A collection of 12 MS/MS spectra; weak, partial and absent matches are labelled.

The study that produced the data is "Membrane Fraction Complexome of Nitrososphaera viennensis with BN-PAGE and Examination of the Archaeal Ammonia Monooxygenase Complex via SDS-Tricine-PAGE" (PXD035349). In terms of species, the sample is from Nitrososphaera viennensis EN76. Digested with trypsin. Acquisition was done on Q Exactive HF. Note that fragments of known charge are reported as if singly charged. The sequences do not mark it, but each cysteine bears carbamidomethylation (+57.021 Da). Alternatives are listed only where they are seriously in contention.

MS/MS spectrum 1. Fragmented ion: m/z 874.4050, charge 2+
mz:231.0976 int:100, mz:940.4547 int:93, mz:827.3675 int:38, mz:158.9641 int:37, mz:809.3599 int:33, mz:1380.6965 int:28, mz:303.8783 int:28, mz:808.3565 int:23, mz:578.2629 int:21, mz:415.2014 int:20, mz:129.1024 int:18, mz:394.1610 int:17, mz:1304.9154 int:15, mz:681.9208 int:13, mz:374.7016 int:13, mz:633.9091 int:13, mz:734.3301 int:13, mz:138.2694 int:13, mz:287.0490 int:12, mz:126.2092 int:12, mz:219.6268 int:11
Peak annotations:
231.0976 y2
394.1610 y3
808.3565 y7
827.3675 b7
940.4547 b8
809.3599 b7-18
415.2014 int(PIGM(ox))
578.2629 int(PIGM(ox)Y)
Proposed peptides:
1. HDNIM(ox)TVIPIGM(ox)YPD (90%)
Formula: C76H118N18O25S2; Monoisotopic mass: 1746.7957 Da; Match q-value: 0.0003; Protein: 40-residue YVTN family beta-propeller repeat protein (NVIE_012200, A0A060HIV7)

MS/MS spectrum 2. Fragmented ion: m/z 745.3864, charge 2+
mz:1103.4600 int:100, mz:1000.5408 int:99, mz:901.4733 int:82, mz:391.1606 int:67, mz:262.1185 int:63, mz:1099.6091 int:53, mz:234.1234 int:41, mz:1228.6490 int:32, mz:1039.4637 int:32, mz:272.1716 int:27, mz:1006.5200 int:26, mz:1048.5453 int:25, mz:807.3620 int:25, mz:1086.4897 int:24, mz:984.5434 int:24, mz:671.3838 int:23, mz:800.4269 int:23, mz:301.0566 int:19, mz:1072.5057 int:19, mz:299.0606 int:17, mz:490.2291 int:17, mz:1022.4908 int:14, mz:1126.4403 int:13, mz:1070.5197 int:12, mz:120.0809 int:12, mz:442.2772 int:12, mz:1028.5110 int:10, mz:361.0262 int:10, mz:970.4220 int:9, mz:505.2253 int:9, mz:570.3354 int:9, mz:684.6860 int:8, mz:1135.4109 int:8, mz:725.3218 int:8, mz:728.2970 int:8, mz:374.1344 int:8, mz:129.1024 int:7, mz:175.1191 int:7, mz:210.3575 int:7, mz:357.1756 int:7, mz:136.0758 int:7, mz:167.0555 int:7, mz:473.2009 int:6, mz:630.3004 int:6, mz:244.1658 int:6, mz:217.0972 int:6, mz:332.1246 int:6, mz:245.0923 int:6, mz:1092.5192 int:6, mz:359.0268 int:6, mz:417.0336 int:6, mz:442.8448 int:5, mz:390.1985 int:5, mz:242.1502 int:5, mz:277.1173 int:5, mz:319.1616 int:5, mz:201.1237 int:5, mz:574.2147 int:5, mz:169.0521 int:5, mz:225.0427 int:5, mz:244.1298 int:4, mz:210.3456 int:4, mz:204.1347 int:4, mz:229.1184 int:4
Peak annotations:
175.1191 y1
272.1716 y2
442.2772 y4
570.3354 y5
671.3838 y6
800.4269 y7
901.4733 y8
1000.5408 y9
1099.6091 y10
1228.6490 y11
262.1185 b2
391.1606 b3
490.2291 b4
245.0923 b2-17
374.1344 b3-17
473.2009 b4-17
234.1234 a2
201.1237 int(VT)
229.1184 int(EV)
277.1173 int(FE)
120.0809 immonium F
Proposed peptides:
1. NFEVVTETQGLPR (99%)
Formula: C65H104N18O22; Monoisotopic mass: 1488.7573 Da; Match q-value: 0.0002; Protein: A-type ATP synthase subunit I (atpI, A0A060HN12)

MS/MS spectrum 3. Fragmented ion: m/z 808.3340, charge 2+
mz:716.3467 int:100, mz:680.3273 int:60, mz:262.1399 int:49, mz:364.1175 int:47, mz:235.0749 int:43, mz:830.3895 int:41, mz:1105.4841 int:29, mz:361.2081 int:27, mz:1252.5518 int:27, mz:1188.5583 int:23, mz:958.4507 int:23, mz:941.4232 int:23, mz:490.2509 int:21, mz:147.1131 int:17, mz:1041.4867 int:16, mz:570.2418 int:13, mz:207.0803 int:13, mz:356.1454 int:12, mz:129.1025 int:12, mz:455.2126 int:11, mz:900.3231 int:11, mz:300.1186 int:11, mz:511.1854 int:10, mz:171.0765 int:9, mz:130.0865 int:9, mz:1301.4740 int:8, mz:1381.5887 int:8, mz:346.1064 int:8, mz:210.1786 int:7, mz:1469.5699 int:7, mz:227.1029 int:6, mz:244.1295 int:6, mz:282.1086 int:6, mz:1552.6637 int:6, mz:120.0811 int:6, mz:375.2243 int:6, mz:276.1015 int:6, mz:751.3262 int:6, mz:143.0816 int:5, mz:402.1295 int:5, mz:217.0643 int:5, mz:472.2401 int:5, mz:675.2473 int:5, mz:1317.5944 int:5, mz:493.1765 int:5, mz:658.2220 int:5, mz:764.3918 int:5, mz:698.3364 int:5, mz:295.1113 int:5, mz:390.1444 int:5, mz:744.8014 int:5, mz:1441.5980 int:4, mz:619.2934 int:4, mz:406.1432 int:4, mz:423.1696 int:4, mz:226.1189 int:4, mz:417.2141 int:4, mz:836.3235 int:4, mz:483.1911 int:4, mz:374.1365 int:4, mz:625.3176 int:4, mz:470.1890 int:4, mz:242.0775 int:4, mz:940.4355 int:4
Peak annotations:
147.1131 y1
262.1399 y2
361.2081 y3
490.2509 y4
619.2934 y5
716.3467 y6
830.3895 y7
958.4507 y8
1105.4841 y9
1252.5518 y10
1381.5887 y11
235.0749 b2
364.1175 b3
511.1854 b4
658.2220 b5
900.3231 b7
1469.5699 b12
129.1025 y1-18
130.0865 y1-17
244.1295 y2-18
472.2401 y4-18
698.3364 y6-18
940.4355 y8-18
941.4232 y8-17
1041.4867 y9-64
1188.5583 y10-64
1317.5944 y11-64
171.0765 b2-64
217.0643 b2-18
300.1186 b3-64
346.1064 b3-18
493.1765 b4-18
836.3235 b7-64
207.0803 a2
483.1911 a4
227.1029 int(PE)
276.1015 int(M(ox)Q)
295.1113 int(FM(ox))
356.1454 int(PEE)
390.1444 int(M(ox)QN)
423.1696 int(FM(ox)Q)
455.2126 int(PEEV)
470.1890 int(NPEE)
570.2418 int(PEEVD)
120.0811 immonium F
Proposed peptides:
1. M(ox)SEFM(ox)QNPEEVDK (99%)
Formula: C66H102N16O27S2; Monoisotopic mass: 1614.6542 Da; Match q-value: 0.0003; Protein: succinate dehydrogenase (sdhB, A0A060HCL0)

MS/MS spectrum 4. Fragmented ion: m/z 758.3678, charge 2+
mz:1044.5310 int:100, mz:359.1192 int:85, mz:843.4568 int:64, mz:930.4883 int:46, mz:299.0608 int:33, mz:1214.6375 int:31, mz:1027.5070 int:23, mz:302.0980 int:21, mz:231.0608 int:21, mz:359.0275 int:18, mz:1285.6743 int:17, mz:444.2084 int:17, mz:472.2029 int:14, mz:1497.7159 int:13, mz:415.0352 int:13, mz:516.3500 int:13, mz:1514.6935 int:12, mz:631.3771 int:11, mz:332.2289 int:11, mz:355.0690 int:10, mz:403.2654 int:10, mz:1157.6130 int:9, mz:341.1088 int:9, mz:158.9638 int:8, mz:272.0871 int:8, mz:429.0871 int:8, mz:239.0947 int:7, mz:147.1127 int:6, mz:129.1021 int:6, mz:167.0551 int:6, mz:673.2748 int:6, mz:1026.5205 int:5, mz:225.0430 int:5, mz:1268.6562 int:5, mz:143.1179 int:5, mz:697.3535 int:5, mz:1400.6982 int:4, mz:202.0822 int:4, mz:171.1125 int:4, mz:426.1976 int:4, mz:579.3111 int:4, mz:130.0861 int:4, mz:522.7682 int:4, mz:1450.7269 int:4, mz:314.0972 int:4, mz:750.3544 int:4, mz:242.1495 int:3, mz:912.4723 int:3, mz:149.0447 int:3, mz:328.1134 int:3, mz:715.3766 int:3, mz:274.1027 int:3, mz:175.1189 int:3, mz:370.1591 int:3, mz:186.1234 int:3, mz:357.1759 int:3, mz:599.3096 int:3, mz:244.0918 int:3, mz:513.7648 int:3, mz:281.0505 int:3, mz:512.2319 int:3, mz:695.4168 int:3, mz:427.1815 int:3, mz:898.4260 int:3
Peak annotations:
147.1127 y1
332.2289 y3
403.2654 y4
516.3500 y5
631.3771 y6
843.4568 y8
930.4883 y9
1044.5310 y10
522.7682 y10^2
1157.6130 y11
579.3111 y11^2
1214.6375 y12
1285.6743 y13
1400.6982 y14
231.0608 b2
302.0980 b3
359.1192 b4
472.2029 b5
673.2748 b7
129.1021 y1-18
130.0861 y1-17
912.4723 y9-18
1026.5205 y10-18
1027.5070 y10-17
513.7648 y10-18^2
599.3096 y12-17^2
1268.6562 y13-17
341.1088 b4-18
274.1027 a3
444.2084 a5
143.1179 int(GI-28)
171.1125 int(GI)
186.1234 int(GK)
202.0822 int(NS)
242.1495 int(AGI)
244.0918 int(DAG)
328.1134 int(PDD)
357.1759 int(DAGI)
512.2319 int(PDDLA)
Proposed peptides:
1. DDAGINSPDDLAGKK (99%)
Formula: C62H102N18O26; Monoisotopic mass: 1514.7213 Da; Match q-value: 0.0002; Protein: ABC uptake transporter, substrate-binding protein (NVIE_028050, A0A060HUG7)

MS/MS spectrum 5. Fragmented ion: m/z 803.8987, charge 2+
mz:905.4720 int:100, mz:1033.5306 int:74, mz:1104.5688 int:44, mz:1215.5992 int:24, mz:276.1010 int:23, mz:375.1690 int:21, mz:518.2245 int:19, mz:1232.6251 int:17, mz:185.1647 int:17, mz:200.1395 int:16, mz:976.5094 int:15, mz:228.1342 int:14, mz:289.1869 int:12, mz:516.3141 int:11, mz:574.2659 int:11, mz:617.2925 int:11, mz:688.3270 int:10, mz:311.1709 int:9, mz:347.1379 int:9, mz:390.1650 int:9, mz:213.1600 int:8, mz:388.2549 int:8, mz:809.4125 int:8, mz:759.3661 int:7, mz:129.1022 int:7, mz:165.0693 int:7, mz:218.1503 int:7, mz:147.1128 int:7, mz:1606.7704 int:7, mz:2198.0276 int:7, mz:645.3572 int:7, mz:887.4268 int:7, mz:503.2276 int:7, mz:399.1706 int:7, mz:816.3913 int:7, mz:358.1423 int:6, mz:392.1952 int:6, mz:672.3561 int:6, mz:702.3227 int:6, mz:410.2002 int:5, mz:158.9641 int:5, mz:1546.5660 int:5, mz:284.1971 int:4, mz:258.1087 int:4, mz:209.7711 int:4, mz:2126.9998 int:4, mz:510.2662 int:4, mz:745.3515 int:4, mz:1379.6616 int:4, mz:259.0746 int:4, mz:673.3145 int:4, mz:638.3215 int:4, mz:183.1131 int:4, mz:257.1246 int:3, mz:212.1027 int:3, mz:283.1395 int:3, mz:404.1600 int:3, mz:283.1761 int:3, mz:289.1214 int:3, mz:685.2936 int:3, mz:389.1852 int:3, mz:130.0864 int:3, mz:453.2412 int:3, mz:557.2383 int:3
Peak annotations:
147.1128 y1
218.1503 y2
289.1869 y3
388.2549 y4
516.3141 y5
645.3572 y6
905.4720 y8
453.2412 y8^2
976.5094 y9
1033.5306 y10
1104.5688 y11
1232.6251 y12
1379.6616 y13
228.1342 b2
375.1690 b3
503.2276 b4
574.2659 b5
702.3227 b7
129.1022 y1-18
130.0864 y1-17
1215.5992 y12-17
311.1709 b3-64
358.1423 b3-17
510.2662 b5-64
557.2383 b5-17
638.3215 b7-64
685.2936 b7-17
200.1395 a2
257.1246 int(QAG)
258.1087 int(EQ)
276.1010 int(M(ox)Q)
347.1379 int(M(ox)QA)
389.1852 int(LM(ox)Q)
390.1650 int(PYE)
404.1600 int(M(ox)QAG)
518.2245 int(PYEQ)
617.2925 int(PYEQV)
688.3270 int(PYEQVA)
Proposed peptides:
1. NLM(ox)QAGAPYEQVAAK (99%)
Formula: C69H111N19O23S; Monoisotopic mass: 1605.7821 Da; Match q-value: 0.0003; Protein: Putative iron/lead transporter (NVIE_013460, A0A060HJ83)

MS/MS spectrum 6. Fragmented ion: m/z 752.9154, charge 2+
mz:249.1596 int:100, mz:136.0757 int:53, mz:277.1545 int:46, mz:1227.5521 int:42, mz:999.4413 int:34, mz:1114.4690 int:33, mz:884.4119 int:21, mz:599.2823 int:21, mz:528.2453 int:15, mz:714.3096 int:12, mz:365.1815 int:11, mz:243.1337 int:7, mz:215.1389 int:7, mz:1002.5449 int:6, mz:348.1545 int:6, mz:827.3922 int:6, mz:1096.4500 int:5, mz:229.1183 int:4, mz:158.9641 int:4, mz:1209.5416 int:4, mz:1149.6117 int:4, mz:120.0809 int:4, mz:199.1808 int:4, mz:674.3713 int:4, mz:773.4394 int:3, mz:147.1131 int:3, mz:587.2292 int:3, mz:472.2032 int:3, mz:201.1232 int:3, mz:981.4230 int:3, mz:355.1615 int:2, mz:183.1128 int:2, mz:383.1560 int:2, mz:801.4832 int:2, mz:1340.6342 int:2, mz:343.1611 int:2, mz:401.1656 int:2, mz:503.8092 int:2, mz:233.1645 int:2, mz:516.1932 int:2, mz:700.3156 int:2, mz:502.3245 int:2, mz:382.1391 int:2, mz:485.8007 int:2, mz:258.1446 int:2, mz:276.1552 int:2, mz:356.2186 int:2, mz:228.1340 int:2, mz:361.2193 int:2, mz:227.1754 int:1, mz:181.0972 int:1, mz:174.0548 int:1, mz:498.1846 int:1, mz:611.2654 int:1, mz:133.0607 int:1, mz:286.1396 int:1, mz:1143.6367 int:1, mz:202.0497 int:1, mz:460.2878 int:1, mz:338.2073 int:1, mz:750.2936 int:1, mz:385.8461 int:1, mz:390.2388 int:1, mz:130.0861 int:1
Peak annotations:
147.1131 y1
276.1552 y2
502.3245 y4
674.3713 y6
773.4394 y7
1002.5449 y9
1149.6117 y10
243.1337 b2
356.2186 b3
130.0861 y1-17
258.1446 y2-18
338.2073 b3-18
215.1389 a2
120.0809 immonium F
Proposed peptides:
1. EILFTQVGDLIEK (90%)
Formula: C69H113N15O22; Monoisotopic mass: 1503.8185 Da; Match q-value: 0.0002; Protein: Multifunctional fusion protein (rpoA, A0A060HJ87)

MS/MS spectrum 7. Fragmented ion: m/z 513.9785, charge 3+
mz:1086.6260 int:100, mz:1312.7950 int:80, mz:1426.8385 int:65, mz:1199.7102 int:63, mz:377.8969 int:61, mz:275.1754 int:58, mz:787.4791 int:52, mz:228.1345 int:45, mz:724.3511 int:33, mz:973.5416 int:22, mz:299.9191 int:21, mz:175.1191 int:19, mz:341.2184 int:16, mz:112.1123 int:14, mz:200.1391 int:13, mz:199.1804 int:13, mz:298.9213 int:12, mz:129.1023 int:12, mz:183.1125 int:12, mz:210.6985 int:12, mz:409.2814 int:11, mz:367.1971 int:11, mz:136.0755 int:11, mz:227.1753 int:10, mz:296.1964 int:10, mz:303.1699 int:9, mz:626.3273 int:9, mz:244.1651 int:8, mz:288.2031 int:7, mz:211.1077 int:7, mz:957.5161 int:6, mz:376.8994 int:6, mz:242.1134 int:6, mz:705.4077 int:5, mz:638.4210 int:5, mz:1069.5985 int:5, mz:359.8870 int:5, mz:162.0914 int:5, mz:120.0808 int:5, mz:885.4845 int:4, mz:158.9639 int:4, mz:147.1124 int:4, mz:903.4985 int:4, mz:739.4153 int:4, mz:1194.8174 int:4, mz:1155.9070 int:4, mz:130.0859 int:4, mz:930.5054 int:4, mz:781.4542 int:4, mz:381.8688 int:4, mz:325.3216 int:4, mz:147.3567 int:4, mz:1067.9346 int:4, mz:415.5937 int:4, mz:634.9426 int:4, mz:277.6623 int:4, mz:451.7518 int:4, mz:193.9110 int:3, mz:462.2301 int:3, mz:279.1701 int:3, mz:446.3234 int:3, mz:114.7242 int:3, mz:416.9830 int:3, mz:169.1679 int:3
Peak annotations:
175.1191 y1
787.4791 y6
451.7518 y7^2
973.5416 y8
1086.6260 y9
1199.7102 y10
1312.7950 y11
1426.8385 y12
228.1345 b2
341.2184 b3
638.4210 b6
885.4845 y7-17
1069.5985 y9-17
705.4077 y12-17^2
211.1077 b2-17
200.1391 a2
199.1804 int(LL-28)
227.1753 int(LL)
Proposed peptides:
1. INLLIADLETLRR (99%)
Formula: C68H122N20O20; Monoisotopic mass: 1538.9144 Da; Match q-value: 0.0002; Protein: Putative amino acid transporter (NVIE_026360, A0A060HP80)

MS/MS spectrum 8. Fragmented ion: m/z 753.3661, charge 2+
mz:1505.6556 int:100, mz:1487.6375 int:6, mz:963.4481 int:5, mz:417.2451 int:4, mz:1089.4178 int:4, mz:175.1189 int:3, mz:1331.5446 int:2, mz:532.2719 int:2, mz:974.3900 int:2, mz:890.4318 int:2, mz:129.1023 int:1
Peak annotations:
175.1189 y1
963.4481 y11
Proposed peptides:
1. ADLDKPATGSSSGGSR (60%)

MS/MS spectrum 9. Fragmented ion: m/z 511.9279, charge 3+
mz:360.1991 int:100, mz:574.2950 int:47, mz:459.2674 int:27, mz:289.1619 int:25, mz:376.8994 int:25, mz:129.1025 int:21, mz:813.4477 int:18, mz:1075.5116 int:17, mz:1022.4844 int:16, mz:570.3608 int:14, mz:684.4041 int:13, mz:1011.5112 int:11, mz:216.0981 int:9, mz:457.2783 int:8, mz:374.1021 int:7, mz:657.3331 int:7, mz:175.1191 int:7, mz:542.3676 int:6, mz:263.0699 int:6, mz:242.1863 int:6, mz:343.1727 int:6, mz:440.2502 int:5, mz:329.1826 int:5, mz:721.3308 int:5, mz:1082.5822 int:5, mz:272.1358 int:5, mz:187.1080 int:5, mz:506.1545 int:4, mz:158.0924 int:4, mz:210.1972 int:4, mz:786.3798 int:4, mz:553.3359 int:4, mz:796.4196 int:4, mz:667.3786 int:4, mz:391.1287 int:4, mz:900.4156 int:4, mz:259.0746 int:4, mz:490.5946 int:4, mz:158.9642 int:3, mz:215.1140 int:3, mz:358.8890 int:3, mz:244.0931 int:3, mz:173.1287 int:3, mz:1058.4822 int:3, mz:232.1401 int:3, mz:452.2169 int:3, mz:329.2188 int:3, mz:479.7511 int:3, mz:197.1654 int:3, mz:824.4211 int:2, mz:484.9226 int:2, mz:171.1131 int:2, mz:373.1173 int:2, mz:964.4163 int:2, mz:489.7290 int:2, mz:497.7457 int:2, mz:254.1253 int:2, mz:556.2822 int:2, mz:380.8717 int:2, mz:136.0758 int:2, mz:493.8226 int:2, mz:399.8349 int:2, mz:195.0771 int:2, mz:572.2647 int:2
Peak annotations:
175.1191 y1
232.1401 y2
289.1619 y3
360.1991 y4
459.2674 y5
574.2950 y6
721.3308 y7
964.4163 y9
242.1863 b2
329.2188 b3
457.2783 b4
570.3608 b5
684.4041 b6
813.4477 b7
1075.5116 b9
158.0924 y1-17
215.1140 y2-17
272.1358 y3-17
343.1727 y4-17
556.2822 y6-18
657.3331 y7-64
786.3798 y8-64
900.4156 y9-64
440.2502 b4-17
553.3359 b5-17
667.3786 b6-17
796.4196 b7-17
1011.5112 b9-64
1058.4822 b9-17
542.3676 a5
490.5946 prec-64^3
171.1131 int(VA)
216.0981 int(SQ)
244.0931 int(NE)
263.0699 int(M(ox)D)
329.1826 int(LSQ)
373.1173 int(NEM(ox)-18)
391.1287 int(NEM(ox))
506.1545 int(NEM(ox)D)
Proposed peptides:
1. KLSQINEM(ox)DVAGGR (99%)
Formula: C62H108N20O23S; Monoisotopic mass: 1532.7617 Da; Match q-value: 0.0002; Protein: Putative radical SAM domain protein (NVIE_007950, A0A060HI89)

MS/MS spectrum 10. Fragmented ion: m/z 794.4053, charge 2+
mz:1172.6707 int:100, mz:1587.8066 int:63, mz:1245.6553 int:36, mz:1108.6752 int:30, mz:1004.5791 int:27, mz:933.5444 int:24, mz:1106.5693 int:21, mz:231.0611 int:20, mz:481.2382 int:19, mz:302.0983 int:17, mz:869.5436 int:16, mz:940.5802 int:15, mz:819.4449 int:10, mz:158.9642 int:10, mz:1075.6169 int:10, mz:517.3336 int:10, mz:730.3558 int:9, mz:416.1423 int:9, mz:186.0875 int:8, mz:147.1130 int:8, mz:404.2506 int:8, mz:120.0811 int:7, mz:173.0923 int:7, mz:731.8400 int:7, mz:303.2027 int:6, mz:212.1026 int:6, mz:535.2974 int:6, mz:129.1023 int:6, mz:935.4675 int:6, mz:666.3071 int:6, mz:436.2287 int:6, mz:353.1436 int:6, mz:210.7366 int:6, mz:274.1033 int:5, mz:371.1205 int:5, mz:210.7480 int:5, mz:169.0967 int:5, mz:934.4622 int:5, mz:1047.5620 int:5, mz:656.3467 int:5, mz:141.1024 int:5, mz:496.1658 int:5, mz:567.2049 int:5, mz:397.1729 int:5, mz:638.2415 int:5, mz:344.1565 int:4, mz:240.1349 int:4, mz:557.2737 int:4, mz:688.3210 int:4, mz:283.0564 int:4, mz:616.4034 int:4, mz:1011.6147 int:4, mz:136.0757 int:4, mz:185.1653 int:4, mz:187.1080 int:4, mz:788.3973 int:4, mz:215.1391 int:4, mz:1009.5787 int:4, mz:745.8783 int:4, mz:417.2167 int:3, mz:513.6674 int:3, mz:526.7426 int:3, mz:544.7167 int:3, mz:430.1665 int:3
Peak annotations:
147.1130 y1
303.2027 y3
404.2506 y4
517.3336 y5
616.4034 y6
933.5444 y9
1004.5791 y10
1075.6169 y11
1172.6707 y12
231.0611 b2
302.0983 b3
416.1423 b4
129.1023 y1-18
869.5436 y9-64
940.5802 y10-64
1011.6147 y11-64
1108.6752 y12-64
496.1658 b5-17
567.2049 b6-17
638.2415 b7-17
274.1033 a3
1587.8066 prec
240.1349 int(PAA)
417.2167 int(GM(ox)IV)
557.2737 int(PAAGM(ox)I)
Proposed peptides:
1. DDANPAAGM(ox)IVLTGVK (99%)
Formula: C67H114N18O24S; Monoisotopic mass: 1586.7974 Da; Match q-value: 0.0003; Protein: SpaA-like prealbumin fold domain-containing protein (NVIE_030270, A0A060HLB2)

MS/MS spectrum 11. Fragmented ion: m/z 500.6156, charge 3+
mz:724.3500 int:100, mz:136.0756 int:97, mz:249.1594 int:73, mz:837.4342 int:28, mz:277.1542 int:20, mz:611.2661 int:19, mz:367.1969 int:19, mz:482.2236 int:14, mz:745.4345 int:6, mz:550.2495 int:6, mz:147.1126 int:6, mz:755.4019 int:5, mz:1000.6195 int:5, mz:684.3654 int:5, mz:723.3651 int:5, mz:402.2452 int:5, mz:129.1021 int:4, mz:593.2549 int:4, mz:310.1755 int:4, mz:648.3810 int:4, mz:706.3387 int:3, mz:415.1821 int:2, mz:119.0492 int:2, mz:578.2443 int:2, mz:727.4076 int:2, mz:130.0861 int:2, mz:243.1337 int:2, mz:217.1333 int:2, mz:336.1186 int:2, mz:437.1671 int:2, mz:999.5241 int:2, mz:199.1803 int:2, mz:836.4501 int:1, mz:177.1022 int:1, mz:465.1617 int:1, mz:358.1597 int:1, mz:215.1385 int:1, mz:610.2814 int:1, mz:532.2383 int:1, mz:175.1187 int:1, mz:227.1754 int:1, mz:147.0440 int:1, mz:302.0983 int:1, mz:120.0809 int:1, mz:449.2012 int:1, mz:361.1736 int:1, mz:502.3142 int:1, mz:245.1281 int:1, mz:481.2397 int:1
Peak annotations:
175.1187 y1
402.2452 y4
648.3810 y6
745.4345 y7
684.3654 b6
755.4019 b7
999.5241 b9
727.4076 a7
120.0809 immonium F
Proposed peptides:
1. IRVGEEAPFVGVAR (90%)
Formula: C67H110N20O19; Monoisotopic mass: 1498.8256 Da; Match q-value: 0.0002; Protein: PKD domain-containing protein (NVIE_000510, A0A060HBT0)

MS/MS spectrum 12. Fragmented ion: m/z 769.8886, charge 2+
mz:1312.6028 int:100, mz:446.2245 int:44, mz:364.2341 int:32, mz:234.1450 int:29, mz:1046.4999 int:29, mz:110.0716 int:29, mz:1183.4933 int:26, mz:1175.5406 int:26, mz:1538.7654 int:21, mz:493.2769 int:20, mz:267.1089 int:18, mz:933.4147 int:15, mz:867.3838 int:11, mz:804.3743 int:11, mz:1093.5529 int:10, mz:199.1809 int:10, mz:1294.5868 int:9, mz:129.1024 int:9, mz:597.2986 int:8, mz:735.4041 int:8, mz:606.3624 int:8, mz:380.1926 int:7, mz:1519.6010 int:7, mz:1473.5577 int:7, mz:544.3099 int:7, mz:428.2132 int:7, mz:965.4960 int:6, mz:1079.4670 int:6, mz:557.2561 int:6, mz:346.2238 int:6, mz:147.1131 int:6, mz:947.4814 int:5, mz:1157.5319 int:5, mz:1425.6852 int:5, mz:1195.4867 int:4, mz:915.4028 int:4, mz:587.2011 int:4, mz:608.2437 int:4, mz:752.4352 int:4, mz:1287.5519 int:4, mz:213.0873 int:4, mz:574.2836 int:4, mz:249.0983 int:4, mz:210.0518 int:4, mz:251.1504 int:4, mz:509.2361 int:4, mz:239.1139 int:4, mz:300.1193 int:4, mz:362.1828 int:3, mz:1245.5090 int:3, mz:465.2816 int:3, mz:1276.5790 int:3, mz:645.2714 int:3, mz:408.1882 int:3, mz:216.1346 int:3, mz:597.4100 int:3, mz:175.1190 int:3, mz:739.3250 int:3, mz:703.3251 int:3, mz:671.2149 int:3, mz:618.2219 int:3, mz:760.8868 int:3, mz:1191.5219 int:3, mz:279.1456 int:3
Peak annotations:
147.1131 y1
234.1450 y2
446.2245 y4
574.2836 y5
703.3251 y6
804.3743 y7
933.4147 y8
1046.4999 y9
1175.5406 y10
1312.6028 y11
1425.6852 y12
364.2341 b3
493.2769 b4
606.3624 b5
735.4041 b6
965.4960 b8
1093.5529 b9
129.1024 y1-18
216.1346 y2-18
428.2132 y4-18
557.2561 y5-17
915.4028 y8-18
1157.5319 y10-18
1294.5868 y11-18
346.2238 b3-18
947.4814 b8-18
199.1809 a2
465.2816 a4
760.8868 prec-18^2
1538.7654 prec
213.0873 int(PD)
239.1139 int(HE-28)
249.0983 int(HE-18)
251.1504 int(IH)
267.1089 int(HE)
300.1193 int(PDS)
362.1828 int(IHE-18)
380.1926 int(IHE)
509.2361 int(HELE)
110.0716 immonium H
Proposed peptides:
1. LIHELETEQPDSK (99%)
Formula: C66H107N17O25; Monoisotopic mass: 1537.7624 Da; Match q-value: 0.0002; Protein: Radical SAM domain protein (NVIE_028400, A0A060HKS1)